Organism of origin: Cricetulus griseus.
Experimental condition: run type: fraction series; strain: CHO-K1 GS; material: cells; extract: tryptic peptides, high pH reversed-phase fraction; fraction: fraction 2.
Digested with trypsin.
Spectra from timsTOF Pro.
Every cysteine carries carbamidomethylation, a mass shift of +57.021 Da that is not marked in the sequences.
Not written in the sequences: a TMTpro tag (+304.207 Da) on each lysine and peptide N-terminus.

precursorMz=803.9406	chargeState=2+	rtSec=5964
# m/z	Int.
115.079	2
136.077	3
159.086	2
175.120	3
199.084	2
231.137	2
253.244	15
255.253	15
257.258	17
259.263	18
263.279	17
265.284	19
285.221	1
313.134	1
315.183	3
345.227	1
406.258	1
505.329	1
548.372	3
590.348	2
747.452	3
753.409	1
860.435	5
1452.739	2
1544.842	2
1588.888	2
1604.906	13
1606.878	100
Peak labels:
* 175.12 = y1
* 345.23 = y3
* 860.44 = y8
* 406.26 = b1
* 505.33 = b2
* 747.45 = b4
* 1606.88 = parent
Top hit: TVIEPMASEGLR, 90%
Mods: only the fixed ones
Chemical formula: C63[13C]7H120N16[15N]2O22S
Monoisotopic mass: 1605.8721 Da
Backbone bonds with an ion: 5 of 11
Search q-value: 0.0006
From protein: Calcium-transporting ATPase (Atp2b1, A0A8C2MK36)
Position in protein: 635-646
Organism: Cricetulus griseus
Measured neutral mass: 1605.867 Da
Residues whose order the peaks leave open: I3-E4, P5-E9, G10-L11